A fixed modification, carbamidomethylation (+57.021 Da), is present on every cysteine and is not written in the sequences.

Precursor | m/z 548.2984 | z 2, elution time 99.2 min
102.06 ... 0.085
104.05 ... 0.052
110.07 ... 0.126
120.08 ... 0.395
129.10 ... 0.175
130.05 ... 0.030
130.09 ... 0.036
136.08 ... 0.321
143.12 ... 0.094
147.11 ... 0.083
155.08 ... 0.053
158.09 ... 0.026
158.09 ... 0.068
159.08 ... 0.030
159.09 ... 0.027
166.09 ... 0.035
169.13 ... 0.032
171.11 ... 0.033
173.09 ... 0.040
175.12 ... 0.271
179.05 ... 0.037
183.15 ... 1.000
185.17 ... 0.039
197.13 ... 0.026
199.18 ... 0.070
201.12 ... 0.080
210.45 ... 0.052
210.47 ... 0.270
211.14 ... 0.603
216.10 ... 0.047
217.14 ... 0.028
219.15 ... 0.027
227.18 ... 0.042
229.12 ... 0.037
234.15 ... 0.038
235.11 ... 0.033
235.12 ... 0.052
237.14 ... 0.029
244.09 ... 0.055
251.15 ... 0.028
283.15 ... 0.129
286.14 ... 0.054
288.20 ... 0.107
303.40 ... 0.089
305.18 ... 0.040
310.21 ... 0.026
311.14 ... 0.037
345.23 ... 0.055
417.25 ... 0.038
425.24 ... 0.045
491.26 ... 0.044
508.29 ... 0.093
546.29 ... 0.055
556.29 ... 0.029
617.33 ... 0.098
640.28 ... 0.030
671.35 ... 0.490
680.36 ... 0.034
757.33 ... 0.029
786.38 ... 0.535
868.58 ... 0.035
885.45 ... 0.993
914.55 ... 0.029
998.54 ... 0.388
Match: PLVDYYGLR 0.99
Calculated monoisotopic mass: 1094.5760 Da
Explained intensity: 64%
Bonds covered: 8 of 8
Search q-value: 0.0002
Protein's organism: Drosophila melanogaster
Precursor neutral mass: 1094.582 Da
Stretches of unproven order: none
Labelled peaks:
102.06 ... 0.085 = none
104.05 ... 0.052 = none
110.07 ... 0.126 = none
120.08 ... 0.395 = none
129.10 ... 0.175 = none
130.05 ... 0.030 = none
130.09 ... 0.036 = none
136.08 ... 0.321 = imm Y
143.12 ... 0.094 = int. GL-CO
147.11 ... 0.083 = none
155.08 ... 0.053 = none
158.09 ... 0.026 = none
158.09 ... 0.068 = y1-NH3
159.08 ... 0.030 = none
159.09 ... 0.027 = none
166.09 ... 0.035 = none
169.13 ... 0.032 = none
171.11 ... 0.033 = int. GL
173.09 ... 0.040 = none
175.12 ... 0.271 = y1
179.05 ... 0.037 = none
183.15 ... 1.000 = a2
185.17 ... 0.039 = none
197.13 ... 0.026 = none
199.18 ... 0.070 = none
201.12 ... 0.080 = none
210.45 ... 0.052 = none
210.47 ... 0.270 = none
211.14 ... 0.603 = b2
216.10 ... 0.047 = none
217.14 ... 0.028 = none
219.15 ... 0.027 = none
227.18 ... 0.042 = none
229.12 ... 0.037 = none
234.15 ... 0.038 = none
235.11 ... 0.033 = none
235.12 ... 0.052 = none
237.14 ... 0.029 = none
244.09 ... 0.055 = none
251.15 ... 0.028 = none
283.15 ... 0.129 = none
286.14 ... 0.054 = none
288.20 ... 0.107 = y2
303.40 ... 0.089 = none
305.18 ... 0.040 = none
310.21 ... 0.026 = b3
311.14 ... 0.037 = none
345.23 ... 0.055 = y3
417.25 ... 0.038 = none
425.24 ... 0.045 = b4
491.26 ... 0.044 = y4-NH3
508.29 ... 0.093 = y4
546.29 ... 0.055 = none
556.29 ... 0.029 = none
617.33 ... 0.098 = none
640.28 ... 0.030 = none
671.35 ... 0.490 = y5
680.36 ... 0.034 = none
757.33 ... 0.029 = none
786.38 ... 0.535 = y6
868.58 ... 0.035 = none
885.45 ... 0.993 = y7
914.55 ... 0.029 = none
998.54 ... 0.388 = y8

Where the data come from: The biological material was derived from Drosophila melanogaster. The enzyme used for digestion was trypsin. Fragmentation type: HCD.